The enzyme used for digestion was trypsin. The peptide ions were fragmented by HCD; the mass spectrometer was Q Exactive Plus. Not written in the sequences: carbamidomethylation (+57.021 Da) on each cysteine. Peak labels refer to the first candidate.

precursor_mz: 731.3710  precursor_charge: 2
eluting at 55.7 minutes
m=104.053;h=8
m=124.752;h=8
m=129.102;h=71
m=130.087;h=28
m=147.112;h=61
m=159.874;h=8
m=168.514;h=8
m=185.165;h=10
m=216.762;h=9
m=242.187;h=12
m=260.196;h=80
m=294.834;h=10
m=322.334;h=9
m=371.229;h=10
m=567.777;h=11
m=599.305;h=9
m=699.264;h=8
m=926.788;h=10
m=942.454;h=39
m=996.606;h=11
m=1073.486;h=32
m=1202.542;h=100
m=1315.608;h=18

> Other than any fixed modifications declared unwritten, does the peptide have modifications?
No modification to report.

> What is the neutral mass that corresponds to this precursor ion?
A neutral mass of 1460.727 Da follows from (m/z − 1.00728) × 2.

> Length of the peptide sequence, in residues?
13 residues long.

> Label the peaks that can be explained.
104.053 (M immonium) | 129.102 (y(1)-H2O) | 130.087 (y(1)-NH3) | 147.112 (y(1)) | 185.165 (a(2)) | 260.196 (y(2)) | 371.229 (y(3)-H2O) | 567.777 (y(10) 2+) | 599.305 (b(5)) | 942.454 (b(9)) | 1073.486 (b(10)) | 1202.542 (b(11)) | 1315.608 (b(12))

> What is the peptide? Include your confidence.
#1 VIDRDQAGSMELK [0.99]

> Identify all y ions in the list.
y1, y2 and y10.